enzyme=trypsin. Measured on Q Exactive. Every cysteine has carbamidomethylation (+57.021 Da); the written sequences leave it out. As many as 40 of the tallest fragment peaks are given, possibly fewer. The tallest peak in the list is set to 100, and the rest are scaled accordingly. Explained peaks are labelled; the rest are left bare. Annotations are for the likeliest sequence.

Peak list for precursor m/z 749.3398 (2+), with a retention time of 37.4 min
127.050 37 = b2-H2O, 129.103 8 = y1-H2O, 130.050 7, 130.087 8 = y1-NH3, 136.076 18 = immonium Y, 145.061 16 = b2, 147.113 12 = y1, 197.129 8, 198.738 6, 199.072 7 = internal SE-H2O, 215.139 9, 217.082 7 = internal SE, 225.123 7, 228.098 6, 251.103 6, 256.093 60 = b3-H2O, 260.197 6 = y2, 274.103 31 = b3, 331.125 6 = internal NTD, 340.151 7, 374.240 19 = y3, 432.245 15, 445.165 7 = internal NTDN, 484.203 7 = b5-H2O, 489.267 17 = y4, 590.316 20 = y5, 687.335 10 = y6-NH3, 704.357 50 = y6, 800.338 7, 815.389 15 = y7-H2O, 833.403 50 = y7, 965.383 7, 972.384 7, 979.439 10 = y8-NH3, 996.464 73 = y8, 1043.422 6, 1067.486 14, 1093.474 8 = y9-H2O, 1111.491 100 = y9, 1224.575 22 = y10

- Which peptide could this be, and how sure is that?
  1. GSELDYENTDNIK - secure

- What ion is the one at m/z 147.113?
  At m/z 147.113 the ion is y1, which denotes the last residue (K), charge 1+.

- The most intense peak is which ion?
  m/z: 1111.491 | Ion: y9 | Description: the last 9 residues (DYENTDNIK), charge 1+

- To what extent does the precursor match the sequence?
  m/z (calc) = 749.3388; error = +1.3 ppm.

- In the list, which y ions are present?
  y1, y2, y3, y4, y5, y6, y7, y8, y9 and y10.